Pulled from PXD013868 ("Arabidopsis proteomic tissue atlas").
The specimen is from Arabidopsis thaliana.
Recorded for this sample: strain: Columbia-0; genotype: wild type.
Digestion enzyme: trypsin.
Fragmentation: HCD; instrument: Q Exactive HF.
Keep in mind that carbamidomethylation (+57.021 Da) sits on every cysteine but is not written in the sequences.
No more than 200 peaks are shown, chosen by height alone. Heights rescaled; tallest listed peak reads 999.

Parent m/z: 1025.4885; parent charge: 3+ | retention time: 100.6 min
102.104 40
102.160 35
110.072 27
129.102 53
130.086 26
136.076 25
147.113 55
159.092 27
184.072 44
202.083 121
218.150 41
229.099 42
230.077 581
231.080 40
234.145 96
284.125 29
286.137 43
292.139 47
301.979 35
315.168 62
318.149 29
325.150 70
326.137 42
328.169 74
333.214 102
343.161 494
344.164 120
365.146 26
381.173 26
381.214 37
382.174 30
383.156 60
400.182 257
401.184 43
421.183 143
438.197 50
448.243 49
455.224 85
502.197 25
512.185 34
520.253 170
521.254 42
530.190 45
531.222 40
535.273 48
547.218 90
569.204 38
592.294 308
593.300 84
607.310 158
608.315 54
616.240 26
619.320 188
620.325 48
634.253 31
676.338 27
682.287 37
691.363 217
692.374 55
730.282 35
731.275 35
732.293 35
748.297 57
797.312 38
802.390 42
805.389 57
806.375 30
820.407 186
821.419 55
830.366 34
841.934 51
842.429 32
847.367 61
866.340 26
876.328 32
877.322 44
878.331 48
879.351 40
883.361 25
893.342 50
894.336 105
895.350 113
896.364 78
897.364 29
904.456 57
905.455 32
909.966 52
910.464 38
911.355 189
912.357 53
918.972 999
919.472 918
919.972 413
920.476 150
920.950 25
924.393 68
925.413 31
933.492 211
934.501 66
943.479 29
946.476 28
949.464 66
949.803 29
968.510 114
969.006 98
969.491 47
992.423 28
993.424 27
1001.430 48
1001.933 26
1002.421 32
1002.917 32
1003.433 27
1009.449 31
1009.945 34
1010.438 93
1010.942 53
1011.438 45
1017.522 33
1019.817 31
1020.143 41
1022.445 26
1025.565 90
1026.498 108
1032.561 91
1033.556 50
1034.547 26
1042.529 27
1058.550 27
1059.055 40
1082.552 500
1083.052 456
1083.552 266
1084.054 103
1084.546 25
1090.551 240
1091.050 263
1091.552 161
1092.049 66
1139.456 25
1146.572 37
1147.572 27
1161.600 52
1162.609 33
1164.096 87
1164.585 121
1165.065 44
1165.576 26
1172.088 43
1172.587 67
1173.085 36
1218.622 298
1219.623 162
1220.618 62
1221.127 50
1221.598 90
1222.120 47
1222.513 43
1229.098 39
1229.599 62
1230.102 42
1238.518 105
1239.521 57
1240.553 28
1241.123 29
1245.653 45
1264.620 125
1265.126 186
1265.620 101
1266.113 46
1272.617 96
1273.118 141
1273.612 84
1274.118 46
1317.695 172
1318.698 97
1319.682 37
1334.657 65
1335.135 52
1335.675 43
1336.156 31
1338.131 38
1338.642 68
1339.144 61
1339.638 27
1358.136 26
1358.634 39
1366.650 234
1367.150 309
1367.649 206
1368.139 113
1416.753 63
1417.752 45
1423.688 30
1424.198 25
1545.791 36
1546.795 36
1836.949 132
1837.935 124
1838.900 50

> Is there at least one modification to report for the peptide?
Yes. Modification list: oxidation on M5.

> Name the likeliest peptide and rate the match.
{"NDLGM(ox)SNYPMVPGHEVVGEVLEVGSDVSK": "99%"}

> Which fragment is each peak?
m/z 147.113: y1+
m/z 234.145: y2+
m/z 333.214: y3+
m/z 448.243: y4+
m/z 535.273: y5+
m/z 592.294: y6+
m/z 691.363: y7+
m/z 820.407: y8+
m/z 933.492: y9+
m/z 1032.561: y10+
m/z 1161.600: y11+
m/z 1218.622: y12+
m/z 1317.695: y13+
m/z 1416.753: y14+
m/z 1545.791: y15+
m/z 841.934: y16++
m/z 1836.949: y18+
m/z 918.972: y18++
m/z 968.510: y19++
m/z 1082.552: y21++
m/z 1164.096: y22++
m/z 1264.620: y24++
m/z 1338.131: y25++
m/z 1366.650: y26++
m/z 230.077: b2+
m/z 343.161: b3+
m/z 400.182: b4+
m/z 547.218: b5+
m/z 634.253: b6+
m/z 748.297: b7+
m/z 911.355: b8+
m/z 1139.456: b10+
m/z 1238.518: b11+
m/z 129.102: y1-H2O+
m/z 130.086: y1-NH3+
m/z 802.390: y8-H2O+
m/z 909.966: y18-H2O++
m/z 1334.657: y26-CH4SO++
m/z 1358.136: y26-NH3++
m/z 325.150: b3-H2O+
m/z 326.137: b3-NH3+
m/z 382.174: b4-H2O+
m/z 383.156: b4-NH3+
m/z 530.190: b5-NH3+
m/z 616.240: b6-H2O+
m/z 730.282: b7-H2O+
m/z 893.342: b8-H2O+
m/z 894.336: b8-NH3+
m/z 202.083: a2+
m/z 315.168: a3+
m/z 883.361: a8+
m/z 1019.817: precursor-NH3+++
m/z 229.099: int PM
m/z 286.137: int DLG
m/z 292.139: int PGH
m/z 318.149: int LGM(ox)
m/z 328.169: int PMV
m/z 365.146: int SNY
m/z 421.183: int PGHE
m/z 512.185: int M(ox)SNY
m/z 520.253: int PGHEV
m/z 619.320: int PGHEVV
m/z 110.072: immonium H
m/z 136.076: immonium Y
m/z 231.080: b2+ isotope
m/z 344.164: b3+ isotope
m/z 401.184: b4+ isotope
m/z 521.254: int PGHEV isotope
m/z 593.300: y6+ isotope
m/z 620.325: int PGHEVV isotope
m/z 842.429: y16++ isotope
m/z 910.464: y18-H2O++ isotope
m/z 912.357: b8+ isotope
m/z 919.472: y18++ isotope
m/z 919.972: y18++ 2nd isotope
m/z 920.476: y18++ 3rd isotope
m/z 934.501: y9+ isotope
m/z 969.006: y19++ isotope
m/z 1020.143: precursor-NH3+++ isotope
m/z 1033.556: y10+ isotope
m/z 1083.052: y21++ isotope
m/z 1083.552: y21++ 2nd isotope
m/z 1084.054: y21++ 3rd isotope
m/z 1162.609: y11+ isotope
m/z 1219.623: y12+ isotope
m/z 1220.618: y12+ 2nd isotope
m/z 1239.521: b11+ isotope
m/z 1265.126: y24++ isotope
m/z 1265.620: y24++ 2nd isotope
m/z 1266.113: y24++ 3rd isotope
m/z 1318.698: y13+ isotope
m/z 1338.642: y25++ isotope
m/z 1339.144: y25++ 2nd isotope
m/z 1339.638: y25++ 3rd isotope
m/z 1358.634: y26-NH3++ isotope
m/z 1367.150: y26++ isotope
m/z 1367.649: y26++ 2nd isotope
m/z 1417.752: y14+ isotope
m/z 1546.795: y15+ isotope

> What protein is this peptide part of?
Cinnamyl alcohol dehydrogenase 4 (CAD4, P48523), residues 57 to 85 (not unique: other genes encoding it, 1).